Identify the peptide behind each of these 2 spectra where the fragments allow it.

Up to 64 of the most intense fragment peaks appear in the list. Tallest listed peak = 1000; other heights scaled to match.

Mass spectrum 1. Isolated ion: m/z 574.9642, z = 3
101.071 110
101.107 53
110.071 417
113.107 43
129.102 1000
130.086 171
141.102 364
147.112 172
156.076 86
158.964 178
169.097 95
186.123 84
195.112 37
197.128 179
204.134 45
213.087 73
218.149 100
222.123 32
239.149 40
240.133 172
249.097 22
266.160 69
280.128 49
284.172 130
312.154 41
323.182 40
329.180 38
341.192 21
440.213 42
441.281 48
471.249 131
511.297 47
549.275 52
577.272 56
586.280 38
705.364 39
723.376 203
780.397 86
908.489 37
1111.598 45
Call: (+57.02)-KEGVDGTQKPDVQHK
Estimated confidence: more likely than not, 65%
Runners-up: KEGVDGTQK(+57.02)PDVQHK (less likely, 10%); K(+57.02)EGVDGTQKPDVQHK (less likely, 5%)
The peaks do not settle the modification site.
Peak assignments, taking the likeliest candidate: 129.102 = y1-H2O | 110.071 = imm. H | 723.376 = y6 | 147.112 = y1 | 130.086 = y1-NH3 | 471.249 = b4 | 284.172 = y2 | 101.071 = imm. Q | 186.123 = b1 | 266.160 = y2-H2O | 577.272 = int. PDVQH | 101.107 = imm. K | 549.275 = b10²⁺ | 511.297 = y4 | 440.213 = int. PDVQ | 312.154 = int. PDV | 705.364 = y6-H2O | 586.280 = b5

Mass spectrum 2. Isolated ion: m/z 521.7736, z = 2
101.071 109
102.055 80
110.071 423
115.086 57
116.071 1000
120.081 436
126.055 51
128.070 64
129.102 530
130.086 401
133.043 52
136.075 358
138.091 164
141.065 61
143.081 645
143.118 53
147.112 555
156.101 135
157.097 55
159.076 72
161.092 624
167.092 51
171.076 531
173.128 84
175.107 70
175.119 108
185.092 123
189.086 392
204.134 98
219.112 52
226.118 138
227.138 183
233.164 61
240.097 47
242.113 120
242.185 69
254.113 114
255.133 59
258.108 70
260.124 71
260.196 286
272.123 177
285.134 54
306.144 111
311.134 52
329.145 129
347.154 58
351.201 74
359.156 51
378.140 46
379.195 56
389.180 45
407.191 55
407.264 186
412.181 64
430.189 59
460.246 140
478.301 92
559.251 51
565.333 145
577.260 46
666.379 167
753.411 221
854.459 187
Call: STTSTSAFLK
Estimated confidence: almost certain, 99%
Elemental formula: C45H75N11O17
Calculated monoisotopic mass: 1041.5342 Da
Precursor error: -1.5 ppm
Cleavage: one end was not made by the enzyme
Peak assignments: 161.092 = a2 | 147.112 = y1 | 171.076 = b2-H2O | 129.102 = y1-H2O | 120.081 = imm. F | 130.086 = y1-NH3 | 189.086 = b2 | 260.196 = y2 | 753.411 = y7 | 854.459 = y8 | 407.264 = y3 | 272.123 = b3-H2O | 666.379 = y6 | 565.333 = y5 | 242.113 = int. TSA-H2O | 306.144 = int. SAF | 478.301 = y4 | 159.076 = int. SA | 260.124 = int. TSA | 242.185 = y2-H2O | 141.065 = int. SA-H2O | 347.154 = int. STSA | 407.191 = int. TSAF | 219.112 = int. AF | 359.156 = b4-H2O

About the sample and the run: The sample analysed here came from Rattus norvegicus. The sample: method: nanoLC-MS/MS, data-dependent acquisition, label-free. The peptides result from digestion with trypsin.